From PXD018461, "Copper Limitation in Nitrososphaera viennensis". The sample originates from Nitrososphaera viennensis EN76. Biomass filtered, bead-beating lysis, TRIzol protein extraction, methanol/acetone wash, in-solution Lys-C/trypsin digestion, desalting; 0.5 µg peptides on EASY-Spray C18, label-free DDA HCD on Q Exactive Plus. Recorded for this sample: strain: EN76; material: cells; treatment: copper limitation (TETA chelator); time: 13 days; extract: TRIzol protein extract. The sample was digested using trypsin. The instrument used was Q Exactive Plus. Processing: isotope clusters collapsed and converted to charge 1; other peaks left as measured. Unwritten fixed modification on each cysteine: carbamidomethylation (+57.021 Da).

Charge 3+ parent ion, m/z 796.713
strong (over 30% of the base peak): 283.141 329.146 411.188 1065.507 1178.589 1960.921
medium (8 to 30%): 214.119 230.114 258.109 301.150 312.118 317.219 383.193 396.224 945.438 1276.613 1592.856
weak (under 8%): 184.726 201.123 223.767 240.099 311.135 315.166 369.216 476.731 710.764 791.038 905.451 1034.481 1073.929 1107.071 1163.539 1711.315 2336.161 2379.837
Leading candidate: QEAVAQYNHALEEGRMEDAVK
Assignment confidence: 0.90
Other candidates: n/a
PTMs: none | Molecular formula: C100H158N30O36S | Monoisotopic mass: 2387.1176 Da | Share of listed intensity explained: 46% | From protein: Flap endonuclease 1 (fen, A0A060HFX3) | Location: 99-119 | Organism: Nitrososphaera viennensis | Observed mass: 2387.117 Da | Residues whose order the peaks leave open: Q1-E2, Q6-A10, G14-D18, A19-K21
Peaks accounted for: 230.114 is a2, 240.099 is b2-H2O, 258.109 is b2, 301.150 is a3, 311.135 is b3-H2O, 312.118 is b3-NH3, 317.219 is y3, 329.146 is b3, 411.188 is b4-NH3, 791.038 is parent-NH3(3+), 905.451 is y8, 945.438 is y16(2+), 1163.539 is y10, 1276.613 is y11, 1960.921 is y17